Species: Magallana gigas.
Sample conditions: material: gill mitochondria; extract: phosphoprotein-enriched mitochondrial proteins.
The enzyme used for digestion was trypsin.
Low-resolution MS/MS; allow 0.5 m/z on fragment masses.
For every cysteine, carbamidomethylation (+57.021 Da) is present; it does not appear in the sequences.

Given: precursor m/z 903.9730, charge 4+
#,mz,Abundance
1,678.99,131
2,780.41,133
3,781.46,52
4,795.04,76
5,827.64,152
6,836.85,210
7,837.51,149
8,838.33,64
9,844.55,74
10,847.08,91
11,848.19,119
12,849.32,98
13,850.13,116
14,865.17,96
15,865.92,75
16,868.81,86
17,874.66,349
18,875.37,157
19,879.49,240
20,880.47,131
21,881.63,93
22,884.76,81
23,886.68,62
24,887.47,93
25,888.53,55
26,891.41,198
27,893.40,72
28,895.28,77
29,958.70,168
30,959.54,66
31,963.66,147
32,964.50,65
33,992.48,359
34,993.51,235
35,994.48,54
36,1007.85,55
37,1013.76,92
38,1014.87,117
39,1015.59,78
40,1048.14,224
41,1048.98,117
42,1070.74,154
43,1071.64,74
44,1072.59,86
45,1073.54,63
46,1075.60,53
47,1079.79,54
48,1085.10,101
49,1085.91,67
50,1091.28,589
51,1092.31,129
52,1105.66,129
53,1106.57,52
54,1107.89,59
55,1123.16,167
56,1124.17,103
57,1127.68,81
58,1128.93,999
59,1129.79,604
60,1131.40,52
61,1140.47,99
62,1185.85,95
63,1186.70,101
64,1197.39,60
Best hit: TQIETELKEICKDVLDILDNHLIVSATTGESK
Assignment confidence: very strong, 99%
Not ruled out: none
PTMs: only the fixed ones; Molecular formula: C155H262N40O56S; Monoisotopic mass: 3611.8604 Da; Precursor error: +0.7 ppm; Backbone bonds with an ion: 10 of 31; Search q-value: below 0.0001; Precursor neutral mass: 3611.863 Da; Order taken from the database: T1-I3, E4-E9, I10-K12, L15-D16, I17-H21, S25-K32
Assignments:
y8: 780.41
y9: 879.49
y10: 992.48
y11: 1105.66
y18^2: 963.66
y20^2: 1070.74
y29^3: 1091.28
b9: 1072.59
b13^2: 795.04
b14^2: 844.55
b16^2: 958.70
b22^3: 874.66
y30^3 or b19^2: 1128.93
y8 M+1: 781.46
y9 M+1: 880.47
y10 M+1: 993.51
b9 M+1: 1073.54
y11 M+1: 1106.57